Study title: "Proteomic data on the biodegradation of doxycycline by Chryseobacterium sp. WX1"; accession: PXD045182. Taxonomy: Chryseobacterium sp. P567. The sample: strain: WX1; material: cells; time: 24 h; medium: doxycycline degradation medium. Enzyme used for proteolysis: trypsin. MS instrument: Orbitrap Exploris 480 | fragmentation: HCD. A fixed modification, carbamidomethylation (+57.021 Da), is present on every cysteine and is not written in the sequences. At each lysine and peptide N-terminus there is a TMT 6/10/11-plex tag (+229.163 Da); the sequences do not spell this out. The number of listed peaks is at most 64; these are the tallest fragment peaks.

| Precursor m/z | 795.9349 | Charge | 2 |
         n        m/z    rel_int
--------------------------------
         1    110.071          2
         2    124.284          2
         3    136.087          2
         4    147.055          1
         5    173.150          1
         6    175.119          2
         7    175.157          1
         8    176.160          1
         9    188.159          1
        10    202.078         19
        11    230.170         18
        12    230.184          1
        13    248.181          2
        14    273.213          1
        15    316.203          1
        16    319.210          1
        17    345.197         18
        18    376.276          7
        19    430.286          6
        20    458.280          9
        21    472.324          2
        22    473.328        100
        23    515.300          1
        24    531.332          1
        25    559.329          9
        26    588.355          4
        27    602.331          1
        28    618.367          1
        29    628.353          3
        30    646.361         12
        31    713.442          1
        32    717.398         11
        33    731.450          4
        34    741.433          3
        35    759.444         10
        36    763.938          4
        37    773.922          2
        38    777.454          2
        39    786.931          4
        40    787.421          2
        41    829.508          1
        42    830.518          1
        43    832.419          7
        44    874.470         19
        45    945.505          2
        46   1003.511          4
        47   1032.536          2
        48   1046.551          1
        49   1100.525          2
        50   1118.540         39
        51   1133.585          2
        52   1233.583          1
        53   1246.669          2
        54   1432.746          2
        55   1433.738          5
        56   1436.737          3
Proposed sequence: DITSLN[+0.9840]EDPK (confidence 0.50); DLTSLN[+0.9840]EDPK (confidence 0.50)
The I/L forms fit the peaks equally well.
Fragment matches (best match): cleaved tag at 230.170; b1 at 345.197; y1 at 376.276; a2 at 430.286; b2 at 458.280; y2 at 473.328; a3 at 531.332; b3 at 559.329; y3 at 588.355; a4 at 618.367; b4-H2O at 628.353; b4 at 646.361; y4 at 717.398; a5 at 731.450; b5-H2O at 741.433; b5 at 759.444; prec-H2O^2 at 786.931; prec-NH3^2 at 787.421; y5 at 832.419; b6 at 874.470; y6 at 945.505; b7 at 1003.511; y7 at 1032.536; b8-H2O at 1100.525; b8 at 1118.540; y8 at 1133.585; y9 at 1246.669